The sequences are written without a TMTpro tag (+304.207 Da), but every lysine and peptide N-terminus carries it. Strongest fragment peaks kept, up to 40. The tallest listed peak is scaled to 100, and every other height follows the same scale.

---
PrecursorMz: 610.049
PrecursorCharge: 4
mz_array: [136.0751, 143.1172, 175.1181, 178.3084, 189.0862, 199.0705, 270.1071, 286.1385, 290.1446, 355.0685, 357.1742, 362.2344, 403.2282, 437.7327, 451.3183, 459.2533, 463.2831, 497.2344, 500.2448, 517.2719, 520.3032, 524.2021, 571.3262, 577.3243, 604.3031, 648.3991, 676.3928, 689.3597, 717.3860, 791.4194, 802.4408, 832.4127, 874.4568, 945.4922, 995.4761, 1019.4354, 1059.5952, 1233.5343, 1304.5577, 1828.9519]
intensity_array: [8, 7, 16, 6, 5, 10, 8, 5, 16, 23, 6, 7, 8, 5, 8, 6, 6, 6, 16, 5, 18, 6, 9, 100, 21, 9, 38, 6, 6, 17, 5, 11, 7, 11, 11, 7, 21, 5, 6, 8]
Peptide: GTGGVDTAAVADVYDISNIDR + an aluminium ion in place of three protons (+23.958 Da) (site open)
Match probability: 90%
Protein match: Creatine kinase S-type, mitochondrial (Ckmt2, Q6P8J7)
Position in protein: 355-375
Organism: Mus musculus
Peak annotations:
b(4): 577.32
b(5): 676.39
y(5): 604.30
b(3): 520.30
b(6): 791.42
y(1): 175.12
y(2): 290.14
y(4)-NH3: 500.24
b(8)-H2O: 945.49
a(5): 648.40
y(3): 403.23
Imm-Y: 136.08
b(1): 362.23
b(7)-H2O: 874.46
y(8): 1019.44
b(2): 463.28
y(6): 717.39
y(11): 1304.56
int. AVAD: 357.17
int. VAD: 286.14
y(10): 1233.53
y(4): 517.27

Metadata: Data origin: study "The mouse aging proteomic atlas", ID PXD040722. Organism: Mus musculus. The sample: strain: C57BL/6J; genotype: wild type; mixed in run: ages 6, 15, 24 and 30 months. Digest: trypsin. Acquired on Orbitrap Fusion Lumos.